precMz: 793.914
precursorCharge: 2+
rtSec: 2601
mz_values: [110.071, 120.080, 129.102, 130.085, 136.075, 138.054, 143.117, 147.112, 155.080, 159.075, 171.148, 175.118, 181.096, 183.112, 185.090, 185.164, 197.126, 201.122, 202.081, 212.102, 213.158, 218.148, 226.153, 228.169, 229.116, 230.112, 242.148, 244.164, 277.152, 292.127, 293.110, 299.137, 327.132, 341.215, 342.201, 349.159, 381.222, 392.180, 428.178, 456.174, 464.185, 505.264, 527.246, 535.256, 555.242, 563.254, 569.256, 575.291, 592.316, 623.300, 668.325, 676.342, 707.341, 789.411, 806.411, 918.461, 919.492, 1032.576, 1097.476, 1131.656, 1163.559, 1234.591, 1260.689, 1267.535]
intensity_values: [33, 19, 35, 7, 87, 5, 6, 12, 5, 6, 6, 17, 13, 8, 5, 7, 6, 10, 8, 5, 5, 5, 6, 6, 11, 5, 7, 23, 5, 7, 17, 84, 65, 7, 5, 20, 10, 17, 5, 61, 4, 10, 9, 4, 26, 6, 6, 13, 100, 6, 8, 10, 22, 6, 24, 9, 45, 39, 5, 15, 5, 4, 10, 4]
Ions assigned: y1 (147.112); y2 (244.164); y3 (381.222); y5 (592.316); y6 (707.341); y7 (806.411); y8 (919.492); y9 (1032.576); y11 (1260.689); b2 (327.132); b3 (456.174); b4 (555.242); b5 (668.325); y1-H2O (129.102); y1-NH3 (130.085); y2-H2O (226.153); y5-NH3 (575.291); a2 (299.137); a3 (428.178); a4 (527.246); internal VI-CO (185.164); internal EV-CO (201.122); internal PN (212.102); internal VI (213.158); internal EV (229.116); internal YE (293.110); internal EVI (342.201); internal PNH (349.159); internal YEV (392.180); internal DPNH (464.185); internal YEVI (505.264); immonium H (110.071); immonium Y (136.075)
Candidates, best first: {"YYEVILVDPNHPK": 0.99}
Modified residues: none
Calculated mass: 1585.8140 Da
Matched intensity: 79%
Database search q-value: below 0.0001
Source protein: Ribosomal protein L15 (PHATR_25714, B5Y502)
Position in protein: 129-141
Species: Phaeodactylum tricornutum

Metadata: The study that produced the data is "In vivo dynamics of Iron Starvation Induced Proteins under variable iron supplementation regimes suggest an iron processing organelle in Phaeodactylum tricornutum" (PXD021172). Sample: Phaeodactylum tricornutum. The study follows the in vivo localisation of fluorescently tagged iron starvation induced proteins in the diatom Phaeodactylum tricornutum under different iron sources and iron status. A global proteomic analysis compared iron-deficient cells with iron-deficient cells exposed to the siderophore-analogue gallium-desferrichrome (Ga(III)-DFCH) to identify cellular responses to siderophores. The sample: material: cells. The digestion used trypsin. Tandem mass spectra were obtained on Q Exactive Plus.